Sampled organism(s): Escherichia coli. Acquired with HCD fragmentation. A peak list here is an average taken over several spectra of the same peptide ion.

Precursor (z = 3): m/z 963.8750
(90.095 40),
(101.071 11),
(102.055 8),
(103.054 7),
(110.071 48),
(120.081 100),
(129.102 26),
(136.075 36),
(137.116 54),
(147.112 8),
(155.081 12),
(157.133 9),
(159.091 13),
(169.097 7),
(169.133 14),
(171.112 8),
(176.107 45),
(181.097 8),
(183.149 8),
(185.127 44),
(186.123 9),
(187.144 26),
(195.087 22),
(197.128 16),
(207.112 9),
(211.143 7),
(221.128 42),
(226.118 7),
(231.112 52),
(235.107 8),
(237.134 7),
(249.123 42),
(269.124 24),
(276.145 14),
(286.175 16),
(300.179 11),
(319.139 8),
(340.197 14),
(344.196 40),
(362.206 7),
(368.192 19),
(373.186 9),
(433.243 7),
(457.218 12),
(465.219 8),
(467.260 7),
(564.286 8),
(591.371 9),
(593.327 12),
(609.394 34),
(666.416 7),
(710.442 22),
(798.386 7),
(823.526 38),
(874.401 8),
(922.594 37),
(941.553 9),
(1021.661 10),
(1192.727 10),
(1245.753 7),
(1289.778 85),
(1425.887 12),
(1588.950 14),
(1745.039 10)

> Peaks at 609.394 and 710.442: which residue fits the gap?
A residue mass of 101.048, that of threonine (T), matches the observed gap of 101.048.

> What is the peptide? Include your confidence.
1) FTIAASFGNVHGVYK(+8)PGNVVLTPTILR(+10), probability 99%

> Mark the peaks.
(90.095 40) ?,
(101.071 11) ?,
(102.055 8) ?,
(103.054 7) ?,
(110.071 48) imm(H),
(120.081 100) imm(F),
(129.102 26) ?,
(136.075 36) imm(Y),
(137.116 54) ?,
(147.112 8) ?,
(155.081 12) internal-PG,
(157.133 9) ?,
(159.091 13) ?,
(169.097 7) ?,
(169.133 14) ?,
(171.112 8) ?,
(176.107 45) ?,
(181.097 8) ?,
(183.149 8) ?,
(185.127 44) y1,
(186.123 9) ?,
(187.144 26) ?,
(195.087 22) internal-HG,
(197.128 16) ?,
(207.112 9) internal-SF-CO,
(211.143 7) ?,
(221.128 42) a2,
(226.118 7) ?,
(231.112 52) b2-H2O,
(235.107 8) internal-SF,
(237.134 7) internal-VH,
(249.123 42) b2,
(269.124 24) internal-PGN,
(276.145 14) ?,
(286.175 16) internal-TIA,
(300.179 11) internal-YK(+8),
(319.139 8) internal-FGN,
(340.197 14) ?,
(344.196 40) b3-H2O,
(362.206 7) b3,
(368.192 19) internal-PGNV,
(373.186 9) ?,
(433.243 7) b4,
(457.218 12) internal-HGVY,
(465.219 8) ?,
(467.260 7) internal-PGNVV,
(564.286 8) b11-H2O 2+,
(591.371 9) ?,
(593.327 12) ?,
(609.394 34) y5,
(666.416 7) ?,
(710.442 22) y6,
(798.386 7) ?,
(823.526 38) y7,
(874.401 8) ?,
(922.594 37) y8,
(941.553 9) y17 2+,
(1021.661 10) y9,
(1192.727 10) y11,
(1245.753 7) ?,
(1289.778 85) y12,
(1425.887 12) y13,
(1588.950 14) y14,
(1745.039 10) y16